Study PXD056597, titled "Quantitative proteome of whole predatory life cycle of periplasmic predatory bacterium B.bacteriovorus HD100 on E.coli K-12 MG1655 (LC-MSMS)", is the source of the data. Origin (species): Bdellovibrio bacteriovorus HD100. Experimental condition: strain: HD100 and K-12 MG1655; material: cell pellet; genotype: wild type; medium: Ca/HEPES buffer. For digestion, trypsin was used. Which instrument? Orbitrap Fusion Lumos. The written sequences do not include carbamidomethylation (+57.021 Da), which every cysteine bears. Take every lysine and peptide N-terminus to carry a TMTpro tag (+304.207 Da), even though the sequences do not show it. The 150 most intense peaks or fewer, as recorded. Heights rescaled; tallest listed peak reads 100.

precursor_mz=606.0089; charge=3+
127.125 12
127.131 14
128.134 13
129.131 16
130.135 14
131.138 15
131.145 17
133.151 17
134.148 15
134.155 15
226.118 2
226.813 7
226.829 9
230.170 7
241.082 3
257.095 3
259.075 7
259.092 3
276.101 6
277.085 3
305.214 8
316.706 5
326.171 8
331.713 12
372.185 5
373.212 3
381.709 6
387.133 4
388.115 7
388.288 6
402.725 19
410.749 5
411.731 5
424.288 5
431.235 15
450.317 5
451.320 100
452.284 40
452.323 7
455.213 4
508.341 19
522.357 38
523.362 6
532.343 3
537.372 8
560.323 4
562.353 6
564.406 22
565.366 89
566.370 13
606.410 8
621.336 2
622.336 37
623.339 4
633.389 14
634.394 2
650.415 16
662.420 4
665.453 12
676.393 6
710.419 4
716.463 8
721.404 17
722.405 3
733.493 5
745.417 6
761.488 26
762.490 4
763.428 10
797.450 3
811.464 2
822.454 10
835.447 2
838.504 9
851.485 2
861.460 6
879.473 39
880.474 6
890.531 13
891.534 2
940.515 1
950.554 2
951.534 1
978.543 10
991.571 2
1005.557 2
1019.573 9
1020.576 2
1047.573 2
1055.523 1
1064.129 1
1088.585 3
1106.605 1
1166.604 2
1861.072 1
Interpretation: FIPVEEM[+15.9949]QAK, 0.99
PTMs: oxidation on M7
Precursor error: -2.7 ppm
Matched intensity: 60%
Cleavages seen: 9 of 9
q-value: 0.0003
Taxon: Bdellovibrio bacteriovorus
Fragment matches: reporter 127.125, reporter 127.131, reporter 128.134, reporter 129.131, reporter 130.135, reporter 131.138, reporter 131.145, reporter 133.151, reporter 134.148, reporter 134.155, internal EE-H2O 241.082, internal EM[+15.9949]-H2O 259.075, internal EE 259.092, internal M[+15.9949]Q 276.101, internal EM[+15.9949] 277.085, cleaved tag 305.214, internal PVE 326.171, a1 424.288, y1 451.320, b1 452.284, y1 isotope 452.323, internal PVEE 455.213, y2 522.357, y2 isotope 523.362, a2 537.372, b2 565.366, b2 isotope 566.370, y3-NH3 633.389, y3-NH3 isotope 634.394, y3 650.415, b3 662.420, a4 733.493, b4 761.488, b4 isotope 762.490, y4 797.450, b5 890.531, b5 isotope 891.534, a6 991.571, b6 1019.573, b6 isotope 1020.576, b7 1166.604